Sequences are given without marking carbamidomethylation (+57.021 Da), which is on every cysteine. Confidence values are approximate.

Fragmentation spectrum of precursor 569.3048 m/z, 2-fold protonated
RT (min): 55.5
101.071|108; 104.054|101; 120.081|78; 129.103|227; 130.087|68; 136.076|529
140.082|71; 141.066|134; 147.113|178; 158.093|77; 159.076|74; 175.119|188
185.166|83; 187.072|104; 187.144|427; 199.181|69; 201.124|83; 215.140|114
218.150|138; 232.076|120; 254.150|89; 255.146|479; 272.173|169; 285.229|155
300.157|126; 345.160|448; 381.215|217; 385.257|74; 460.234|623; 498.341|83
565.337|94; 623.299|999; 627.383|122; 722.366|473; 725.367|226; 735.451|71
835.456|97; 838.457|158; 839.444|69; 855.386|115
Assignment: ADILCALYAK
Probability: 99%
Chemical formula: C51H84N12O15S | Calculated monoisotopic mass: 1136.5900 Da | Precursor mass error: +4.4 ppm | Share of listed intensity explained: 34% | Bonds covered: 7 of 9 | From protein: Galactokinase (HMPREF9195_01691, A0AA87NRA7) | Residues: 168-177 | Precursor neutral mass: 1136.595 Da | Residues the ladder does not order: A1-D2, A6-L7
Fragment matches:
136.076	Y immonium
345.160	internal-LCA
129.103	y1-18
725.367	y6
381.215	y3
147.113	y1
838.457	y7
218.150	y2
300.157	b3
187.072	b2
565.337	y5
201.124	y2-17
159.076	a2
130.087	y1-17
Apparently also in the isolation window: TIGQDEASAIVYGMPR, 3+, precursor 569.95. Ions: y1 175.119, b2 215.140, y2 272.173, y4 460.234, y5 623.299, y6 722.366, y7 835.456

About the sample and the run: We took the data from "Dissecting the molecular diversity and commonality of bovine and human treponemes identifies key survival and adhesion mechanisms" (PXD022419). Sample details: material: cell pellet. The digest was prepared with trypsin. Run on Q Exactive.